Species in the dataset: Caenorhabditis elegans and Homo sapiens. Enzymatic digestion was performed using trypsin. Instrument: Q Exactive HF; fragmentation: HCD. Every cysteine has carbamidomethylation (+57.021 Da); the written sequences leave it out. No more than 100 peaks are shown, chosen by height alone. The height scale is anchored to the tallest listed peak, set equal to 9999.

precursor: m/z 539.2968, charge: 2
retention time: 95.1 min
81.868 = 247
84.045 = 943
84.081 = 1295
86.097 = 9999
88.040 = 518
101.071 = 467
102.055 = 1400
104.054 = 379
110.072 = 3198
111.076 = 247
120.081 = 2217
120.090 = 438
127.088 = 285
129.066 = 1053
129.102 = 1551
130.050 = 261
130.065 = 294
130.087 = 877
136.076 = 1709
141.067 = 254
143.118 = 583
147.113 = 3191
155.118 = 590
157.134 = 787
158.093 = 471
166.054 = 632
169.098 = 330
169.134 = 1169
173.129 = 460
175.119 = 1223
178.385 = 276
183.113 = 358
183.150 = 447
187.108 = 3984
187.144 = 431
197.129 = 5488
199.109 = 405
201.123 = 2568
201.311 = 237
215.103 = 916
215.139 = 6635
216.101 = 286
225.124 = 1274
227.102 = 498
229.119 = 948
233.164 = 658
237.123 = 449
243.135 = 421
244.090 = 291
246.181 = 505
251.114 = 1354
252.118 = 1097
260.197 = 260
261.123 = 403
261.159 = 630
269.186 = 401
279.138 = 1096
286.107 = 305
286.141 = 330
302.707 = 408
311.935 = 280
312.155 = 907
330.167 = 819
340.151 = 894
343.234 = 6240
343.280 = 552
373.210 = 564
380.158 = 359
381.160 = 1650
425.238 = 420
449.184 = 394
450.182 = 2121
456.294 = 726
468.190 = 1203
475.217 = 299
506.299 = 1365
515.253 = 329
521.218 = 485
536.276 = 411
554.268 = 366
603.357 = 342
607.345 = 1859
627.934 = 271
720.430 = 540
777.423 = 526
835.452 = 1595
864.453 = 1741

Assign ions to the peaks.
147.113: y1 +K | 246.181: y2 +V | 343.234: y3 +P | 506.299: y4 +Y | 607.345: y5 +T | 720.430: y6 +I | 835.452: y7 +D | 243.135: b2 +EI | 129.102: y1-H2O | 130.087: y1-NH3 | 225.124: b2-H2O | 340.151: b3-H2O | 102.055: a1 | 215.139: a2 | 330.167: a3 | 169.134: PV-CO internal | 197.129: PV internal | 201.123: ID-CO internal | 229.119: ID internal | 261.123: YP internal | 84.045: Imm-E-H2O | 84.081: Imm-K-NH3 | 86.097: Imm-L/I | 88.040: Imm-D | 136.076: Imm-Y

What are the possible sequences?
{"EIDITYPVK": "secure"}

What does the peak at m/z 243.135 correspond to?
m/z 243.135 is identified as b2, representing the first 2 residues (EI), charge 1+.

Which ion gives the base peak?
m/z 86.097 is due to Imm-L/I, that is, the immonium ion of leucine or isoleucine.